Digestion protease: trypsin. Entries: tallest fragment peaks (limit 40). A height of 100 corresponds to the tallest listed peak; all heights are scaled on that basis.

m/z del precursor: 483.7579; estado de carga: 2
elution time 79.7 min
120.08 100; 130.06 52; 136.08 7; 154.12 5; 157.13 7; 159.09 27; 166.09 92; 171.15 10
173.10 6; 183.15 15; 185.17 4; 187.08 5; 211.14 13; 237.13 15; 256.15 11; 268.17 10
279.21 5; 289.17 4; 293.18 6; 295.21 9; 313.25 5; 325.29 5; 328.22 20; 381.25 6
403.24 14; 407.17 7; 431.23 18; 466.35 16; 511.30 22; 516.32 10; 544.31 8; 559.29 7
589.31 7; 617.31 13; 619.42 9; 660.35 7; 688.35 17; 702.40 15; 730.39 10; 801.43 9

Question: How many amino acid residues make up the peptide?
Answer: It has 8 residues.

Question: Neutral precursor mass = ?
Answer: Neutral mass: 965.501 Da; formula: (m/z − 1.00728) × 2.

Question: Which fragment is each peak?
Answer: 166.09 is y1 +F | 237.13 is y2 +A | 211.14 is b2 +IP | 381.25 is b4 +IG | 544.31 is b5 +Y | 730.39 is b6 +W | 801.43 is b7 +A | 183.15 is a2 | 516.32 is a5 | 702.40 is a6 | 268.17 is int. PIG | 407.17 is int. GYW | 431.23 is int. PIGY | 617.31 is int. PIGYW | 120.08 is immonium F | 136.08 is immonium Y | 159.09 is immonium W

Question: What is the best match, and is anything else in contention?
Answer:
* IPIGYWAF 98%

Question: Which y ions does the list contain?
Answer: y1 and y2.

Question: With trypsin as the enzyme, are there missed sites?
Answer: None.